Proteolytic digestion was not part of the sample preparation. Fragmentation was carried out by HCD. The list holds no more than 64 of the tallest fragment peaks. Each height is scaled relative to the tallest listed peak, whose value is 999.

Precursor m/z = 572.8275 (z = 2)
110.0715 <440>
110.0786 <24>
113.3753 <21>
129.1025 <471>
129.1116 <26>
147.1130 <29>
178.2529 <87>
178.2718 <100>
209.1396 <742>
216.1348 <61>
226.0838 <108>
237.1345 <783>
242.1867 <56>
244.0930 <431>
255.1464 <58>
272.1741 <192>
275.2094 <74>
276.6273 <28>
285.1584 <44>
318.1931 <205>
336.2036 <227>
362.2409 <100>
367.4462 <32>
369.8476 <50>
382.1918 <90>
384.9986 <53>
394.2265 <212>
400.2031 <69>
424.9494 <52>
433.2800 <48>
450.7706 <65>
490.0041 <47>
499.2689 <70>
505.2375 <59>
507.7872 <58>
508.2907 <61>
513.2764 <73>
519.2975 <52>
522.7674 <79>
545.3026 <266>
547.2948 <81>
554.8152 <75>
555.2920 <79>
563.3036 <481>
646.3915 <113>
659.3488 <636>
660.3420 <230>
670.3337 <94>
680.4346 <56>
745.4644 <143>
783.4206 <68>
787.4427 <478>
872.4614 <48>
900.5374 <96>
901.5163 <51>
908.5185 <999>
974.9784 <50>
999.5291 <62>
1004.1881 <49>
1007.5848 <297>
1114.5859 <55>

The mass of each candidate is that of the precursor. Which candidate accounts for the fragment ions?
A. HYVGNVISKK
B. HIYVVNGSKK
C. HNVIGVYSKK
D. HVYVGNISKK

Final answer: D, HVYVGNISKK.

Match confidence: 99%
Interpreted peaks: 147.11 [y1] | 275.21 [y2] | 362.24 [y3] | 646.39 [y6] | 745.46 [y7] | 908.52 [y8] | 1007.58 [y9] | 237.13 [b2] | 400.20 [b3] | 499.27 [b4] | 670.33 [b6] | 783.42 [b7] | 129.10 [y1-H2O] | 382.19 [b3-H2O] | 209.14 [a2] | 216.13 [int SK] | 285.16 [int GNI] | 110.07 [immonium H]